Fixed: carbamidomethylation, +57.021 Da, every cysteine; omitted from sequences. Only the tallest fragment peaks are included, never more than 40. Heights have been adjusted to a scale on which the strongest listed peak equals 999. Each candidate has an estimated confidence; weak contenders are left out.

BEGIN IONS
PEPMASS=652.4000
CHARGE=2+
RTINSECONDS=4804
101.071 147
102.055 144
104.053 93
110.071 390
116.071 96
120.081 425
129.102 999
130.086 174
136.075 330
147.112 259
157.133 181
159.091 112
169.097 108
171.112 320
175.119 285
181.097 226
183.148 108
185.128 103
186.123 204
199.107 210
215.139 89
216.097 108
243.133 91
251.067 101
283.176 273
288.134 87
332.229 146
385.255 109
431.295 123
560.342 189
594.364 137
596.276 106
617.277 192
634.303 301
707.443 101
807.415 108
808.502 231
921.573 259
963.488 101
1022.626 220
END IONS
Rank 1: IAPTLTLYVGKK
Probability correct: 99%
Could also be: nothing close
Calculated monoisotopic mass: 1302.7911 Da
Share of listed intensity explained: 43%
Backbone bonds with an ion: 9 of 11
Ions assigned: 147.112: y1 +K | 332.229: y3 +GK | 431.295: y4 +V | 594.364: y5 +Y | 707.443: y6 +L | 808.502: y7 +T | 921.573: y8 +L | 1022.626: y9 +T | 560.342: y10^2+ +P | 185.128: b2 +IA | 129.102: y1-H2O | 130.086: y1-NH3 | 157.133: a2 | 136.075: Y immonium

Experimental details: The sample was prepared from Homo sapiens. Sample details: material: colon mucosa biopsy; clinical group: rheumatoid arthritis, gastrointestinal healthy; method: label-free LC-MS/MS, Q Exactive Plus, positive DDA. Ion dissociation was performed by HCD.